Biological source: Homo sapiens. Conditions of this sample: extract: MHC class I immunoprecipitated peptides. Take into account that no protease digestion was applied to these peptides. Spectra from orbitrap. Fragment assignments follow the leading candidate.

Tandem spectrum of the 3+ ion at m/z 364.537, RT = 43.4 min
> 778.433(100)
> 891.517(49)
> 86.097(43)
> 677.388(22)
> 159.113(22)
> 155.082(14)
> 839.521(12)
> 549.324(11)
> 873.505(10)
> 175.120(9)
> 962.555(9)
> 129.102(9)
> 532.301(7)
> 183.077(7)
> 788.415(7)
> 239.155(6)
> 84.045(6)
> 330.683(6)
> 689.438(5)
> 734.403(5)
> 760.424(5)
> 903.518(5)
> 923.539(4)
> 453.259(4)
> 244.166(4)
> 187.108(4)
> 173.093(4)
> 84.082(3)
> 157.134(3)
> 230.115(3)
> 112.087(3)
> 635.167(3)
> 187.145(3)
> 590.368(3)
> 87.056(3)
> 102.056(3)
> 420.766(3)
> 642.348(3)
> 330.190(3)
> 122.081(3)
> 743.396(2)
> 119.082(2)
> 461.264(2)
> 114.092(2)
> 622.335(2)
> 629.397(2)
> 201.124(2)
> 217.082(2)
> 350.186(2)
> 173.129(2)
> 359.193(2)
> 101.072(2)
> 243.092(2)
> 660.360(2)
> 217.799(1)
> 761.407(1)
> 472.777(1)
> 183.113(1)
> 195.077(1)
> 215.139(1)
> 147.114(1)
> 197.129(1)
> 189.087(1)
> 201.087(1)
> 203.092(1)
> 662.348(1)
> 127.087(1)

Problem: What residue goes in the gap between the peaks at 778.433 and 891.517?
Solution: The difference is 113.084, which corresponds to leucine or isoleucine (L/I), residue mass 113.084.

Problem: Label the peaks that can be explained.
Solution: y1 (175.120) | y4 (549.324) | y5 (677.388) | y6 (778.433) | y7 (891.517) | y8 (962.555) | b2 (201.087) | y3-NH3 (461.264) | y4-NH3 (532.301) | y5-NH3 (660.360) | y5-NH3++ (330.683) | y6-H2O (760.424) | y6-NH3 (761.407) | y7-H2O (873.505) | y8-H2O++ (472.777) | b2-H2O (183.077) | a1 (102.056) | a2 (173.093) | int(LT-CO) (187.145) | int(LT-H2O) (197.129) | int(LT) (215.139) | int(TQ) (230.115) | immonium E-H2O (84.045) | immonium L/I (86.097) | immonium Q (101.072) | immonium R-NH3 (112.087)

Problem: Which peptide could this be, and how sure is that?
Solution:
1) EALTQAFRR (confidence 99%)

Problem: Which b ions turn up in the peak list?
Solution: b2.

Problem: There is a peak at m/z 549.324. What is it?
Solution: The ion y4 gives the peak at m/z 549.324; it corresponds to the last 4 residues (AFRR), charge 1+.